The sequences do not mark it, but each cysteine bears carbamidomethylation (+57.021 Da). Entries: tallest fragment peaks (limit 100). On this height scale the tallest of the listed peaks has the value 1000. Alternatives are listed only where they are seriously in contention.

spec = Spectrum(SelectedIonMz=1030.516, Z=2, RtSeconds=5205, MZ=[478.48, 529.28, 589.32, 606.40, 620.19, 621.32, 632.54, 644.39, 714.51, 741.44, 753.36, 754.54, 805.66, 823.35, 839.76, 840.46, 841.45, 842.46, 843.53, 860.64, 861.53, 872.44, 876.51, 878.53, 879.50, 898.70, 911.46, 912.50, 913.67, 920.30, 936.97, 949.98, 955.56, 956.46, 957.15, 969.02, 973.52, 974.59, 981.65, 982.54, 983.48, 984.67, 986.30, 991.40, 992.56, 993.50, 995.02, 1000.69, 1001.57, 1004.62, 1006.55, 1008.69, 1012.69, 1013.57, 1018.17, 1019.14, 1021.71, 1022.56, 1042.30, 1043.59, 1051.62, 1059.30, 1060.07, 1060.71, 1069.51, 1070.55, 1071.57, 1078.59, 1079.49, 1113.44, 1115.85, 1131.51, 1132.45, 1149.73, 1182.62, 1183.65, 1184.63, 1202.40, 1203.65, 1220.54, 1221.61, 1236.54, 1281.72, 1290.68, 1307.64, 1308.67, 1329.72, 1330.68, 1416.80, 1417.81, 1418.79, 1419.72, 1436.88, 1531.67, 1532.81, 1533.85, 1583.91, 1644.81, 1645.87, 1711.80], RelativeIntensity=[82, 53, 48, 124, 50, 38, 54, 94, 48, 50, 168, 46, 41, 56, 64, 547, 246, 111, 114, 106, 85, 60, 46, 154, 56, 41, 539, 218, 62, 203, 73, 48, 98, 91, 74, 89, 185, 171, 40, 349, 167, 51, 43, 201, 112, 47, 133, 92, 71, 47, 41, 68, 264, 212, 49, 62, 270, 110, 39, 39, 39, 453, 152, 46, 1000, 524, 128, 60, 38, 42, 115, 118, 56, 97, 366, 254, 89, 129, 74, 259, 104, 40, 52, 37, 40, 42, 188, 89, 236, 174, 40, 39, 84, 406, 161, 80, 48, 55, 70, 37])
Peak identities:
| m/z | ion |
|---|---|
| 606.40 | y5 |
| 753.36 | y6 |
| 840.46 | y7 |
| 911.46 | y8 |
| 982.54 | y9 |
| 1069.51 | y10 |
| 1182.62 | y11 |
| 1329.72 | y12 |
| 1416.80 | y13 |
| 1531.67 | y14 |
| 1644.81 | y15 |
| 529.28 | b5 |
| 644.39 | b6 |
| 878.53 | b8 |
| 991.40 | b9 |
| 1078.59 | b10 |
| 1149.73 | b11 |
| 1220.54 | b12 |
| 1307.64 | b13 |
| 1711.80 | b16 |
| 589.32 | y5-17 |
| 823.35 | y7-17 |
| 973.52 | b9-18 |
| 1131.51 | b11-18 |
| 1290.68 | b13-17 |
| 1021.71 | parent-18^2+ |
| 754.54 | y6 isotope |
| 841.45 | y7 isotope |
| 879.50 | b8 isotope |
| 912.50 | y8 isotope |
| 983.48 | y9 isotope |
| 992.56 | b9 isotope |
| 1070.55 | y10 isotope |
| 1079.49 | b10 isotope |
| 1132.45 | b11-18 isotope |
| 1183.65 | y11 isotope |
| 1221.61 | b12 isotope |
| 1330.68 | y12 isotope |
| 1417.81 | y13 isotope |
| 1532.81 | y14 isotope |
Interpretation: TSLNIDSFISAASFQETTK
Match probability: 99%
Not ruled out: nothing close
Modifications: none | Theoretical neutral mass: 2059.0110 Da | Cleavages seen: 12 of 18 | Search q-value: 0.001 | Protein: DNA-directed RNA polymerase subunit beta' (rpoC, O51349) | Measured neutral mass: 2059.017 Da

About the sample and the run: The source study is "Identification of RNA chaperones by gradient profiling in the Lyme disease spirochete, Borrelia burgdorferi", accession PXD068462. Taxonomy: Borreliella burgdorferi. Experimental condition: run type: fraction series; strain: B31-5A4; material: cell lysate; medium: BSK-II medium; extract: glycerol gradient 10-40% fraction; fraction: fraction 7. Cleaved with trypsin. Tandem mass spectra were obtained on LTQ Orbitrap Velos by means of CID fragmentation. Low-resolution MS/MS; allow 0.5 m/z on fragment masses.